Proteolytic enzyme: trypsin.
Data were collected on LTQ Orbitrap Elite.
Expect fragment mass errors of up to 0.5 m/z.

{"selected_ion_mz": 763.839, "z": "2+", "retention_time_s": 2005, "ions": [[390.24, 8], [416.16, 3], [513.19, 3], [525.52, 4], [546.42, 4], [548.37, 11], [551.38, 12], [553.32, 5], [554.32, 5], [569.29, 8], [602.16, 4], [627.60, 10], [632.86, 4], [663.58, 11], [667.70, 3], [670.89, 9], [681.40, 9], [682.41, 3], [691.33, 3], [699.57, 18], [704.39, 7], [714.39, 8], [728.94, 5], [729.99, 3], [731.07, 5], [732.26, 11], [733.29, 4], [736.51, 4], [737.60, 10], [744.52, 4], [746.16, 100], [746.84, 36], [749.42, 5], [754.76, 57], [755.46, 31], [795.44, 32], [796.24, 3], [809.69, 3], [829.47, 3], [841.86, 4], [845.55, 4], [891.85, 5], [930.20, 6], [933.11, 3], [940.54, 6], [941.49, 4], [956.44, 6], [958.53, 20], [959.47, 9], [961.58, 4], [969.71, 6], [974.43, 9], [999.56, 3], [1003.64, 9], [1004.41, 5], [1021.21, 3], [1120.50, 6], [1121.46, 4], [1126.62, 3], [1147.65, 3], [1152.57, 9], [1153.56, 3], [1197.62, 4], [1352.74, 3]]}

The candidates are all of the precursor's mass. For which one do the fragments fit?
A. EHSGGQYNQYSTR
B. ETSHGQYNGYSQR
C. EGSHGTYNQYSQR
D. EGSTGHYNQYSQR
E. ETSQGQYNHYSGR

Answer: D

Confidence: 0.99
Ions assigned: y3 (390.24) | y8^2+ (548.37) | b6-H2O (551.38) | y4 (553.32) | b6 (569.29) | y10^2+ (627.60) | y11^2+ (670.89) | y5 (681.40) | y5 isotope (682.41) | y12^2+ (699.57) | a7 (704.39) | b7-H2O (714.39) | b7 (732.26) | b7 isotope (733.29) | prec-H2O^2+ (754.76) | y6 (795.44) | y7-H2O (940.54) | b9-H2O (956.44) | y7 (958.53) | y7 isotope (959.47) | b9 (974.43) | b10-NH3 (1120.50) | b10-NH3 isotope (1121.46) | y9 (1152.57) | y9 isotope (1153.56) | b12 (1352.74)